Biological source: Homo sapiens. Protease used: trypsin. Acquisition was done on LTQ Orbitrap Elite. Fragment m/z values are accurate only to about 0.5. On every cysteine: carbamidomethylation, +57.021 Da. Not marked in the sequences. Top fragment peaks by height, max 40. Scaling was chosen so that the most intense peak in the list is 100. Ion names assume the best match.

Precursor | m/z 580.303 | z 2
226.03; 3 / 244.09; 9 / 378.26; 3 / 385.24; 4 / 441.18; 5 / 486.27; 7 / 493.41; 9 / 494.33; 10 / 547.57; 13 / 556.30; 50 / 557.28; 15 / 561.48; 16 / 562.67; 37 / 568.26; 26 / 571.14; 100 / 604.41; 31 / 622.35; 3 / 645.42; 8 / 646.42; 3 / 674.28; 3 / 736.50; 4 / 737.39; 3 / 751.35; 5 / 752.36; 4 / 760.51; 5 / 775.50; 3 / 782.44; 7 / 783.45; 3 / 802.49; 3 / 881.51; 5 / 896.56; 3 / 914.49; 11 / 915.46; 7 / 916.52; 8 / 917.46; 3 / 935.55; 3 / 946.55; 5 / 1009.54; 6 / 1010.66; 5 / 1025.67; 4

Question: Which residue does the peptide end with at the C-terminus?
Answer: The residue is lysine (K).

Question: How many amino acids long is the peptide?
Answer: 9 residues in total.

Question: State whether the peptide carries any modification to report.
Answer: Yes. Mods: a heavy SILAC label on R1 and a SILAC label on K9.

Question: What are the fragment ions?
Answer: y3 = 378.26, y5 = 604.41, b3 = 441.18, b4 = 556.30, b6 = 782.44, b7 = 881.51, b8 = 1009.54, parent-H2O^2+ = 571.14, b4 isotope = 557.28, b6 isotope = 783.45

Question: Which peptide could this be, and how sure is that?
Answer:
1. R(+6.02)YDDPEVQK(+4.03)	98%

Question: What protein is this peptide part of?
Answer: Stress-70 protein, mitochondrial (HSPA9, P38646), residues 127 to 135.

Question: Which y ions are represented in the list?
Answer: y3 and y5.